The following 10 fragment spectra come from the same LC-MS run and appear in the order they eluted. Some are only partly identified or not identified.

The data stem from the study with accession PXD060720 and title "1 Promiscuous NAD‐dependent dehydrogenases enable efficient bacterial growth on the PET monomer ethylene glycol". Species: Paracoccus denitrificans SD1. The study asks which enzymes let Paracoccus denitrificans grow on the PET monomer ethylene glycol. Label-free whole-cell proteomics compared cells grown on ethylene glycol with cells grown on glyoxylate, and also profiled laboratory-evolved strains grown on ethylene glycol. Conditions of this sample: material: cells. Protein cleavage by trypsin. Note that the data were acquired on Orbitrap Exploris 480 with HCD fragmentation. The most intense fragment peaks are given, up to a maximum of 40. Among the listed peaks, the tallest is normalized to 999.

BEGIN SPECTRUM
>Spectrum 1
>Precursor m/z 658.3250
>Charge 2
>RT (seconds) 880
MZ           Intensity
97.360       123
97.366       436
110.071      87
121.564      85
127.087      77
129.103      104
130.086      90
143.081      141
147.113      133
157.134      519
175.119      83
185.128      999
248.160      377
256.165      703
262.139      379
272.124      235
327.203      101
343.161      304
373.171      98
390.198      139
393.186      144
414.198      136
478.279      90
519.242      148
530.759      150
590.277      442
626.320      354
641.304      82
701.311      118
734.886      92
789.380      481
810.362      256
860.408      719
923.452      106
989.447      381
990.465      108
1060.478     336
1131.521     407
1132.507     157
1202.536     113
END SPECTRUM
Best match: IAAAEAAQAEQN[+0.9840]K
P(correct): 99%
Fragment annotation:
* 129.10 = y1-H2O
* 130.09 = y1-NH3
* 143.08 = AA internal
* 147.11 = y1
* 157.13 = a2
* 185.13 = b2
* 256.17 = b3
* 262.14 = y2
* 272.12 = AAE internal
* 327.20 = b4
* 343.16 = AAAE internal
* 373.17 = y3-NH3
* 390.20 = y3
* 519.24 = y4
* 590.28 = y5
* 701.31 = y6-NH3
* 789.38 = y7
* 860.41 = y8
* 989.45 = y9
* 1060.48 = y10
* 1131.52 = y11

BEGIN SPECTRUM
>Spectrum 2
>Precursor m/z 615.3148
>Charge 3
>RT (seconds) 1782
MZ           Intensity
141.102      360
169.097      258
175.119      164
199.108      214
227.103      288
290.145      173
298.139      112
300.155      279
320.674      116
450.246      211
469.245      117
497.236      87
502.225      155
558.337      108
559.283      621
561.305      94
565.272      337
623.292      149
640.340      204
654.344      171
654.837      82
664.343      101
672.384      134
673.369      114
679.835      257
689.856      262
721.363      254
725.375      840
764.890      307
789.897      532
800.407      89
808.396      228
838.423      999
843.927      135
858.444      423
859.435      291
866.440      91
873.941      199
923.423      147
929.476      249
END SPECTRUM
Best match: PAPEAAADRVPEPEAAPR
P(correct): 99%
Fragment annotation:
* 141.10 = a2
* 169.10 = b2
* 175.12 = y1
* 199.11 = PE-CO internal
* 227.10 = PE internal
* 298.14 = APE internal
* 320.67 = y6²⁺
* 559.28 = y16³⁺
* 561.31 = y10²⁺
* 640.34 = y6
* 654.34 = y12²⁺
* 689.86 = y13²⁺
* 725.38 = y14²⁺
* 789.90 = y15²⁺
* 838.42 = y16²⁺
* 866.44 = y8
* 873.94 = y17²⁺

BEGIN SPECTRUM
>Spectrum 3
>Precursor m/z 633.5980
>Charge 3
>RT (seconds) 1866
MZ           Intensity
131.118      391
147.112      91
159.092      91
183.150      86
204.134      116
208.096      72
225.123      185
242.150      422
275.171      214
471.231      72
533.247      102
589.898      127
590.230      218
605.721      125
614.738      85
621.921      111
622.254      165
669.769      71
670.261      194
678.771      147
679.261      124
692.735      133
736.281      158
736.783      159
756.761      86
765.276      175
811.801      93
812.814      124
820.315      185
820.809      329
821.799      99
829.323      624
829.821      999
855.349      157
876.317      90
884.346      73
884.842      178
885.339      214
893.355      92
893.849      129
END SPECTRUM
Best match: LQWDQGEEGEAQTNAGK plus a calcium ion in place of two protons (+37.947 Da), site not determined
P(correct): 90%
Fragment annotation:
* 147.11 = y1
* 159.09 = immonium W
* 204.13 = y2
* 225.12 = b2-NH3
* 242.15 = b2
* 275.17 = y3
* 614.74 = y12²⁺
* 669.77 = y13-H2O²⁺
* 670.26 = y13-NH3²⁺
* 678.77 = y13²⁺
* 736.28 = y14²⁺
* 736.78 = y14²⁺ iso1
* 820.32 = y15-H2O²⁺
* 820.81 = y15-NH3²⁺
* 829.32 = y15²⁺
* 829.82 = y15²⁺ iso1
* 884.35 = y16-H2O²⁺
* 884.84 = y16-NH3²⁺
* 885.34 = y16-NH3²⁺ iso1
* 893.36 = y16²⁺
* 893.85 = y16²⁺ iso1

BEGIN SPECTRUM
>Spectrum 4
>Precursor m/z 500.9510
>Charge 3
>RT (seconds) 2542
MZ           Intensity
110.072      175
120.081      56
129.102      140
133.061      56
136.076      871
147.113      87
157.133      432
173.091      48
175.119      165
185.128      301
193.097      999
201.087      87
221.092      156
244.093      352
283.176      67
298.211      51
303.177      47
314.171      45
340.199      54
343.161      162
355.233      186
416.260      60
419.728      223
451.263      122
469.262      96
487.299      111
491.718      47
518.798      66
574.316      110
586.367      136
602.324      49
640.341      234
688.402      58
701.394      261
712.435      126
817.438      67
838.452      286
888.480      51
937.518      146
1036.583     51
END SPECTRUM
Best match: ALLAEAGYGP[+15.9949]GKPLK
P(correct): 30%
Other contenders: ALLAEAGYGPGKP[+15.9949]LK 5%; another sequence or form 65%
Fragment annotation for the first candidate:
* 129.10 = y1-H2O
* 136.08 = immonium Y
* 147.11 = y1
* 157.13 = a2
* 185.13 = b2
* 283.18 = GKP internal
* 298.21 = b3
* 314.17 = LAE internal
* 602.32 = y12²⁺
* 712.44 = y7

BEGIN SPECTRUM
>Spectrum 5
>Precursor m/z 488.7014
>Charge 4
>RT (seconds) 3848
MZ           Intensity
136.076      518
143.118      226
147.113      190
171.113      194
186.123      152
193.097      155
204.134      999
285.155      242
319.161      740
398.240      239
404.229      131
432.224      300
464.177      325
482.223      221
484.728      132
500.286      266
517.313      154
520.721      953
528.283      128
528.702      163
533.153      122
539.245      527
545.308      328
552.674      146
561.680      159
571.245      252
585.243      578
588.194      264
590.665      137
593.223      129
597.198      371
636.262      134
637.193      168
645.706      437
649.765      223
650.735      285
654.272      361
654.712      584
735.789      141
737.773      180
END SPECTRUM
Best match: IGLNFVDAGDEEDGYDGK plus a calcium ion in place of two protons (+37.947 Da), site not determined
P(correct): 90%
Fragment annotation:
* 136.08 = immonium Y
* 143.12 = a2
* 147.11 = y1
* 171.11 = b2
* 186.12 = y2-H2O
* 204.13 = y2
* 285.16 = GLN internal
* 319.16 = y3
* 398.24 = b4
* 432.22 = GLNF internal
* 482.22 = y4
* 517.31 = a5
* 528.28 = b5-NH3
* 539.25 = y5
* 545.31 = b5
* 552.67 = y10-H2O²⁺
* 561.68 = y10²⁺
* 588.19 = y11-H2O²⁺
* 597.20 = y11²⁺
* 636.26 = y6-H2O
* 645.71 = y12-H2O²⁺
* 654.27 = y6
* 654.71 = y12²⁺

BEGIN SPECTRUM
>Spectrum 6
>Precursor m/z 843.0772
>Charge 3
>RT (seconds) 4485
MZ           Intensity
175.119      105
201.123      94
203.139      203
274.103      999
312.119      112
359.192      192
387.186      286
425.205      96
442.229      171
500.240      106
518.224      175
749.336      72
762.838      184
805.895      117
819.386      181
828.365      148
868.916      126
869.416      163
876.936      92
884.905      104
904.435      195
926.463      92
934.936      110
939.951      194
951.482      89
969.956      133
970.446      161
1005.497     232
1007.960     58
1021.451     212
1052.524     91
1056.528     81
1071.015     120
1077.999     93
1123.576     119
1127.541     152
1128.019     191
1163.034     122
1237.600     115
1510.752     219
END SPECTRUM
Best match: TGDLMGAEGGKPVSTAEMGDHIVAAL
P(correct): 90%
Fragment annotation:
* 203.14 = y2
* 274.10 = b3
* 359.19 = a4
* 387.19 = b4
* 500.24 = b11-H2O²⁺
* 518.22 = b5
* 876.94 = y18²⁺
* 926.46 = y9
* 1005.50 = y21²⁺
* 1021.45 = b21²⁺
* 1071.02 = y22²⁺
* 1078.00 = b22²⁺
* 1127.54 = b23²⁺
* 1163.03 = b24²⁺
* 1510.75 = y15

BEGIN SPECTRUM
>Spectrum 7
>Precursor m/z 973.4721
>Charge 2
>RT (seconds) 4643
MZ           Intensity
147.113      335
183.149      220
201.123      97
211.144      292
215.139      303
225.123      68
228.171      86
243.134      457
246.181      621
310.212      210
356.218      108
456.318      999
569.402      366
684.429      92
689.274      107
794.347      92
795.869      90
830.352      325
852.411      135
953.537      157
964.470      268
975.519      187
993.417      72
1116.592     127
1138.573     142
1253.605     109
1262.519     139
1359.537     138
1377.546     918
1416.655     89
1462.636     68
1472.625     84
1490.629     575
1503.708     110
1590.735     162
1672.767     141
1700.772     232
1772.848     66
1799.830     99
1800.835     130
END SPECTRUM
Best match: no confident match

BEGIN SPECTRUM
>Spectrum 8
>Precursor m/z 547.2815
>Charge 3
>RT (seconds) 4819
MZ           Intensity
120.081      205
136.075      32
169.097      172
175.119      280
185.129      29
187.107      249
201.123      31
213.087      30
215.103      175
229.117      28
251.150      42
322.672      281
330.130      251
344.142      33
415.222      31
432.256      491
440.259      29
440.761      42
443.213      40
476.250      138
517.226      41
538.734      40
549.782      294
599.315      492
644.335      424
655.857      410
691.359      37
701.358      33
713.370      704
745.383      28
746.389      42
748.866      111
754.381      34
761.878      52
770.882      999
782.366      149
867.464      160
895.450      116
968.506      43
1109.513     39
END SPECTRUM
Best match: no confident match

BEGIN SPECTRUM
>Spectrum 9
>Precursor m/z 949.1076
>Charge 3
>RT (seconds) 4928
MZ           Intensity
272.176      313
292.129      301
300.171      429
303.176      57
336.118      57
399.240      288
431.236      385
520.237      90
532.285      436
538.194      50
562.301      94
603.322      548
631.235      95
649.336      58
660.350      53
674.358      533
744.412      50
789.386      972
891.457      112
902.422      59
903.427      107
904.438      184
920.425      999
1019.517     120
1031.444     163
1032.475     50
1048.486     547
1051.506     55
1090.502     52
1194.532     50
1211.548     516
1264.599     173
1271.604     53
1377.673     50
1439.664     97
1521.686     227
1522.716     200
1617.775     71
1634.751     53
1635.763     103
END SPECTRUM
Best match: WIVYSLEQN[+0.9840]GNTDIYQMDAATGAQR
P(correct): 70%
Other contenders: WIVYSLEQNGN[+0.9840]TDIYQMDAATGAQR 15%
Fragment annotation for the first candidate:
* 272.18 = a2
* 292.13 = YQ internal
* 300.17 = b2
* 303.18 = y2
* 399.24 = b3
* 431.24 = y4
* 520.24 = DIYQ internal
* 532.29 = y5
* 538.19 = YQMD internal
* 562.30 = b4
* 603.32 = y6
* 649.34 = b5
* 674.36 = y7
* 744.41 = b6-H2O
* 789.39 = y8
* 891.46 = b7
* 902.42 = y9-H2O
* 920.43 = y9
* 1019.52 = b8
* 1048.49 = y10
* 1194.53 = y11-NH3
* 1211.55 = y11
* 1439.66 = y13
* 1521.69 = b13

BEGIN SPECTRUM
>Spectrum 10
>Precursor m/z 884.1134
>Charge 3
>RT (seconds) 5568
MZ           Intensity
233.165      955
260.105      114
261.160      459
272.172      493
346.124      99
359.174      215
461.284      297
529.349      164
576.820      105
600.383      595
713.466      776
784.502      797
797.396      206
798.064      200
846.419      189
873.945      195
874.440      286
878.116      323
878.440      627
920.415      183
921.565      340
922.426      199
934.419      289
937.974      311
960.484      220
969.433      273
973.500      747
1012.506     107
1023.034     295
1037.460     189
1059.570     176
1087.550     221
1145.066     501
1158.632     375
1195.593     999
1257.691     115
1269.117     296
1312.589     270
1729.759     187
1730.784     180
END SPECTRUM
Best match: IFTDEVAQSVSIGECQHAIAAGLIR plus a sodium ion in place of a proton (+21.982 Da), site not determined
P(correct): 40%
Other contenders: another sequence or form 60%
Fragment annotation:
* 233.17 = a2
* 261.16 = b2
* 346.12 = TDE internal
* 461.28 = y9²⁺
* 529.35 = y5
* 576.82 = y11²⁺
* 600.38 = y6
* 713.47 = y7
* 784.50 = y8
* 797.40 = y23³⁺
* 846.42 = y24³⁺
* 873.95 = y17²⁺
* 874.44 = y17²⁺ iso1
* 878.12 = parent-H2O³⁺
* 878.44 = parent-NH3³⁺
* 921.57 = y9
* 937.97 = y18²⁺
* 969.43 = b18²⁺
* 973.50 = y19²⁺
* 1023.03 = y20²⁺
* 1087.55 = y21²⁺
* 1145.07 = y22²⁺
* 1195.59 = y23²⁺
* 1269.12 = y24²⁺
* 1729.76 = b16